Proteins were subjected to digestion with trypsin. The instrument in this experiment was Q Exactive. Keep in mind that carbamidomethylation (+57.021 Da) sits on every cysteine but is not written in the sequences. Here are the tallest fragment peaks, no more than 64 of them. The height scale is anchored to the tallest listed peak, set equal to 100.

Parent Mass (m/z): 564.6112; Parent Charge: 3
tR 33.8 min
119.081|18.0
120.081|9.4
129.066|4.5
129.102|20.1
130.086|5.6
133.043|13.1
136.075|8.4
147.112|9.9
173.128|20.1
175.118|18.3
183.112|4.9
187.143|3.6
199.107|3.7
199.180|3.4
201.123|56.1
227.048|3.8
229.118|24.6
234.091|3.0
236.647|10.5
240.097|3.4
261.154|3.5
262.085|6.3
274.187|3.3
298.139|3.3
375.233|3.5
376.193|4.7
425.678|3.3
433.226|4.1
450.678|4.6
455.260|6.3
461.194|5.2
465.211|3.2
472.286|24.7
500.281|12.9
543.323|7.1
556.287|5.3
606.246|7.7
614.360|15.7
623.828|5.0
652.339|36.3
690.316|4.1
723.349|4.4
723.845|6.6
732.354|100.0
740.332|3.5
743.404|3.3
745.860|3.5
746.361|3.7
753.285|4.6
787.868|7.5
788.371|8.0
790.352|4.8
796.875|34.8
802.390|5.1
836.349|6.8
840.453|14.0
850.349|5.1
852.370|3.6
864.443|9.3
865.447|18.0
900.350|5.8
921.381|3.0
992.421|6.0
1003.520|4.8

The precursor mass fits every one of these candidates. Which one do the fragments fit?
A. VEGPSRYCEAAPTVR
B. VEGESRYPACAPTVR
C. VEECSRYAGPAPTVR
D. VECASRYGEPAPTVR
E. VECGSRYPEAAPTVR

Which one? E, VECGSRYPEAAPTVR. Count the b and y ions that match: 11 for A, 9 for B, 9 for C, 10 for D and 16 for E.

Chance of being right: 99%
Annotated peaks: 175.118 -> y1, 274.187 -> y2, 375.233 -> y3, 472.286 -> y4, 236.647 -> y4^2, 543.323 -> y5, 614.360 -> y6, 743.404 -> y7, 840.453 -> y8, 1003.520 -> y9, 623.828 -> y11^2, 652.339 -> y12^2, 732.354 -> y13^2, 796.875 -> y14^2, 229.118 -> b2, 852.370 -> b7, 455.260 -> y4-NH3, 723.349 -> y13-H2O^2, 723.845 -> y13-NH3^2, 787.868 -> y14-H2O^2, 201.123 -> a2, 199.107 -> internal PT, 298.139 -> internal PEA, 461.194 -> internal CGSR, 133.043 -> imm C(cam), 136.075 -> imm Y, 788.371 -> y14-H2O^2 13C